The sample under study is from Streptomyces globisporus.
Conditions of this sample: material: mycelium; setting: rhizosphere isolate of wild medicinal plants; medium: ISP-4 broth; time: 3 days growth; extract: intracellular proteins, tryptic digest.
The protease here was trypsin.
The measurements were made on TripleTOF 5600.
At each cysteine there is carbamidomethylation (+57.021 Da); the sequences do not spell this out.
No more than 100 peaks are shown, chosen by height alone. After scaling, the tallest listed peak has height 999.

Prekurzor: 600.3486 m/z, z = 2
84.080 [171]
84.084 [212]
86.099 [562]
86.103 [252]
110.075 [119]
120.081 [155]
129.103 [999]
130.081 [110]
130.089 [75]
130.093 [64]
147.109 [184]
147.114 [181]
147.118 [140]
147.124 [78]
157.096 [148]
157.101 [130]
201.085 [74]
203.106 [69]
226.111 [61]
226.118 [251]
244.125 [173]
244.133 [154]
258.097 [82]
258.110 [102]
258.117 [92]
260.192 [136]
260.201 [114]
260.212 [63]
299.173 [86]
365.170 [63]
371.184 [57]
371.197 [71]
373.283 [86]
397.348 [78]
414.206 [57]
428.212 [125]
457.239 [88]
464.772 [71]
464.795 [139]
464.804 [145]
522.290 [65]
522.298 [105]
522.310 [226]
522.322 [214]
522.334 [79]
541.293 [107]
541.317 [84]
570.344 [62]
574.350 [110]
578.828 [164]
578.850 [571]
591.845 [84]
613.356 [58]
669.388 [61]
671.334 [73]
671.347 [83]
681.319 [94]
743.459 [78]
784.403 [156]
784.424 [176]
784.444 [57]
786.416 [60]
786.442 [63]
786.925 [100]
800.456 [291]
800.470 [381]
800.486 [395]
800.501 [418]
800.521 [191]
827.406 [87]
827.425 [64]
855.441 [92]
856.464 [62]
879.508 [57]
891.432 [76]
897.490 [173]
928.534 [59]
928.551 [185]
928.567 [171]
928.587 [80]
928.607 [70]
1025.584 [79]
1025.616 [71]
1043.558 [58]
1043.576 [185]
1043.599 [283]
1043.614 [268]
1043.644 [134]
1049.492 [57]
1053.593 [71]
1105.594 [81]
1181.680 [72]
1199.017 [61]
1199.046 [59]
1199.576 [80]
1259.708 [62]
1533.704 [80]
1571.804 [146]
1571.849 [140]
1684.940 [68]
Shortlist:
  (carb)-IDKGLQELIK (prob. 0.90)
Precursor error: -7.9 ppm | Backbone bonds with an ion: 7 of 9 | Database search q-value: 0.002 | Measured neutral mass: 1198.683 Da | Order not fixed by the main ion series: L5-E7
Fragment ions: 147.114 y_1, 260.201 y_2, 373.283 y_3, 743.459 y_6, 800.486 y_7, 928.587 y_8, 464.795 y_8^2, 1043.614 y_9, 522.310 y_9^2, 157.096 b_1, 457.239 b_4, 827.425 b_7, 1053.593 b_9, 613.356 y_5-17, 1025.584 y_9-18, 129.103 a_1, 244.133 a_2, 591.845 precursor-17^2, 299.173 internal-GLQ, 428.212 internal-GLQE, 84.080 imm(K-17), 86.099 imm(L/I)